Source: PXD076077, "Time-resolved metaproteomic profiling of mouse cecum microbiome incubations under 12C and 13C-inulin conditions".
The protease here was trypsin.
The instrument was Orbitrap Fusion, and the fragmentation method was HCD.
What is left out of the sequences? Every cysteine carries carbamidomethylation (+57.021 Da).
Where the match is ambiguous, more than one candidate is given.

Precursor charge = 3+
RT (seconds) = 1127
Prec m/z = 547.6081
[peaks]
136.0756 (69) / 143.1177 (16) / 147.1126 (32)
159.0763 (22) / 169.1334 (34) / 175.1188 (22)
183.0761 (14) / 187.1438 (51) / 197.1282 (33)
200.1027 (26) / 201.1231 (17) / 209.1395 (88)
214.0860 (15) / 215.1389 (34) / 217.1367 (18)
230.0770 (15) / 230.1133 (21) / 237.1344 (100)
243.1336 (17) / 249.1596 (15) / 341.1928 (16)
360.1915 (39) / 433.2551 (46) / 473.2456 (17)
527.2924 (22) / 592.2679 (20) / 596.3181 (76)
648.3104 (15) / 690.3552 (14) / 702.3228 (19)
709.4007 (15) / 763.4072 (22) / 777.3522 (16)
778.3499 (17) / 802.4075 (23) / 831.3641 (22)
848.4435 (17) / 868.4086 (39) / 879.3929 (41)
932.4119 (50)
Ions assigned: 237.1344 is b2, 209.1395 is a2, 596.3181 is b5, 136.0756 is Y immonium, 187.1438 is int. IT-CO, 932.4119 is y8, 433.2551 is b4, 360.1915 is int. PVY, 868.4086 is y8-CH4SO, 169.1334 is int. VP-CO, 215.1389 is int. IT, 197.1282 is int. VP, 147.1126 is y1, 831.3641 is y7, 702.3228 is y6, 341.1928 is y3, 709.4007 is b6
First choice: HVPVYITEDM(ox)VGHK 0.99
Monoisotopic mass: 1639.8028 Da
Matched intensity: 63%
Backbone bonds with an ion: 8 of 13
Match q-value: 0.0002
Stretches of unproven order: H1-V2, P3-V4, D9-V11, G12-H13